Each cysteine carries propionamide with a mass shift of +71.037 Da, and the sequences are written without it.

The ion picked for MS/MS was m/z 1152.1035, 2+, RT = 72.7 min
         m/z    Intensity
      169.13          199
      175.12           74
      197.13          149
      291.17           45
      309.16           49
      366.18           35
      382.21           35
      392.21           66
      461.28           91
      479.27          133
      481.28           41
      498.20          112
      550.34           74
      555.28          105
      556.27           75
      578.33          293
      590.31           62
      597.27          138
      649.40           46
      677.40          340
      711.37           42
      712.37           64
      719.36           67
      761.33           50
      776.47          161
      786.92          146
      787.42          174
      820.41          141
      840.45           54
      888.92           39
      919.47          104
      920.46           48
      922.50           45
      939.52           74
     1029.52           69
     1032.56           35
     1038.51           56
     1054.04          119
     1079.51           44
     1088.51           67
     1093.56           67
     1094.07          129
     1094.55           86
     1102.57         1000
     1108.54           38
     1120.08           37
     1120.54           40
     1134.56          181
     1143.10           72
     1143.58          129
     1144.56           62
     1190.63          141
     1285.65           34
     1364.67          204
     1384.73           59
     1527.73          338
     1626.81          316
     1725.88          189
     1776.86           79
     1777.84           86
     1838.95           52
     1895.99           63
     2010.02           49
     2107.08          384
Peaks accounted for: y(4) 461.28; y(5) +E 590.31; y(6) +E 719.36; y(7) +T 820.41; y(8) +V 919.47; y(9) +I 1032.56; y(11) +GT 1190.63; y(12) +C 1364.67; y(13) +Y 1527.73; y(14) +V 1626.81; y(15) +V 1725.88; y(16) +L 1838.95; y(17) +G 1895.99; y(18) +N 2010.02; y(19) +P 2107.08; y(19)++ 1054.04; y(20)++ +P 1102.57; b(2) +VP 197.13; b(6) 578.33; b(7) +V 677.40; b(8) +V 776.47; b(9) +Y 939.52; b(13) 1384.73; y(20)-H2O++ 1093.56; y(20)-NH3++ 1094.07; b(9)-NH3 922.50; a(2) 169.13; a(6) 550.34; a(7) 649.40; precursor-H2O++ 1143.10; precursor-NH3++ 1143.58; int. PPN 309.16; int. PPNG 366.18; int. PNGL 382.21; int. PPNGL 479.27; int. PNGLV 481.28
Ranked matches:
#1 VPPNGLVVYCGTIVTEEGKEK: secure
Formula: C102H167N25O33S
Monoisotopic mass: 2302.1879 Da
Bond coverage: 16 of 20
Species: Homo sapiens
Measured neutral mass: 2302.192 Da
Residues the ladder does not order: G11-T12, G18-K21

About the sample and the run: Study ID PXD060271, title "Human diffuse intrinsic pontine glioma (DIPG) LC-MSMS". The sample derives from Homo sapiens. The sample was digested using trypsin. Acquisition details: instrument Q Exactive HF, fragmentation HCD.